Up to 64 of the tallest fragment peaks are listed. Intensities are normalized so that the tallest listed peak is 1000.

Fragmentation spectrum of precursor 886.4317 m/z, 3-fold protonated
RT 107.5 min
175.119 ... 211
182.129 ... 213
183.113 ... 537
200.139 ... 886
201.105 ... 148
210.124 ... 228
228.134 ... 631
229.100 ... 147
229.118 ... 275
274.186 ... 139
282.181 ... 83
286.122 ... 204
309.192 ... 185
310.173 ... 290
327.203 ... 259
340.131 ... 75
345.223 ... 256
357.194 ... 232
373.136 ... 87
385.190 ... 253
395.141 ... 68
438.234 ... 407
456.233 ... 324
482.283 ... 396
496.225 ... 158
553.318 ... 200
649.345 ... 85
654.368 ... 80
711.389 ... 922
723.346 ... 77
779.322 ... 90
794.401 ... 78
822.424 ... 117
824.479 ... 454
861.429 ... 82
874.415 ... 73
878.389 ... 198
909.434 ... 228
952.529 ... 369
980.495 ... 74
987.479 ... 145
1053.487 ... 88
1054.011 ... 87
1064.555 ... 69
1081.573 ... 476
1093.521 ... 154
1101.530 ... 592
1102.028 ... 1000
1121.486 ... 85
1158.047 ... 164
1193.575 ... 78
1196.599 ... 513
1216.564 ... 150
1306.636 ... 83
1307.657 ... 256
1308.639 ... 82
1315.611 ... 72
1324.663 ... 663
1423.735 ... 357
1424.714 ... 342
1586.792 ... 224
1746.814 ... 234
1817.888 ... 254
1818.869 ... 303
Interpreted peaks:
mz,ion
175.119,y1 +R
274.186,y2 +V
345.223,y3 +A
482.283,y4 +H
553.318,y5 +A
654.368,y6 +T
711.389,y7 +G
824.479,y8 +L
952.529,y9 +Q
1081.573,y10 +E
1196.599,y11 +D
1324.663,y12 +Q
1423.735,y13 +V
1586.792,y14 +Y
1746.814,y15 +C(cam)
909.434,y16^2 +A
987.479,y18^2 +GV
1101.530,y20^2 +PM
228.134,b2 +QV
327.203,b3 +V
1064.555,y10-17
1306.636,y12-18
210.124,b2-18
309.192,b3-18
310.173,b3-17
438.234,b4-18
723.346,b7-18
822.424,b8-18
1053.487,b10-18
1315.611,b12-18
200.139,a2
201.105,int PM-28
229.100,int PM
229.118,int VE
286.122,int PMG
373.136,int QDE
385.190,int PMGV
395.141,int AC(cam)Y
1102.028,y20^2 M+1
Matches:
  QVVEPMGVAC(cam)YVQDEQLGTAHAVR	99%
Modified residues: carbamidomethylation on C10 | Matched intensity: 74% | Bonds covered: 20 of 23

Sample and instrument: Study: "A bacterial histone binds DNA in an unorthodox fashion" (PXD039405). Sample details: organism: Bdellovibrio bacteriovorus; material: cells; extract: whole cell extract; method: Q Exactive, HCD, 120 min gradient. Protease for the digest: trypsin. MS/MS fragmentation: HCD.